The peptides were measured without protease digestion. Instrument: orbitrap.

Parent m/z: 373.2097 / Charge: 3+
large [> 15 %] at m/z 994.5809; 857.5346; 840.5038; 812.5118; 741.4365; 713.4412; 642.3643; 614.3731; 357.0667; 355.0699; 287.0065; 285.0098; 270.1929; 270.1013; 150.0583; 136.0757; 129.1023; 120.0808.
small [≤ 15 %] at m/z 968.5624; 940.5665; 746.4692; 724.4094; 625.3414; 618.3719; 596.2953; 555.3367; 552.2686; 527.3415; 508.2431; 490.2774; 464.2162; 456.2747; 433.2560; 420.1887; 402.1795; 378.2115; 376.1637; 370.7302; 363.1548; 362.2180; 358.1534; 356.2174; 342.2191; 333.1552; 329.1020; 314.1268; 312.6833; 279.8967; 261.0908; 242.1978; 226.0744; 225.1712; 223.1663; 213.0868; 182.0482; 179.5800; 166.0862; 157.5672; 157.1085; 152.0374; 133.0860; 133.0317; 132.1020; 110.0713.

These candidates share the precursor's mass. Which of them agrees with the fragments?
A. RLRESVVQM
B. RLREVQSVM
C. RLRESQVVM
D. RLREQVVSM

Candidate A. The counts of b and y ions that match are 7 for A, 5 for B, 5 for C and 4 for D.

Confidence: 99%
Assignments: a6 713.44 | a7 812.51 | b5 642.36 | b6 741.44 | b7 840.50 | y1 150.06 | b2 270.19 | a5 614.37 | a8 940.57 | b6-NH3 724.41 | a4 527.34 | b8 968.56 | b5-NH3 625.34 | y2-NH3 261.09 | b5-H2O++ 312.68 | b4 555.34 | a2 242.20 | b6-H2O++ 362.22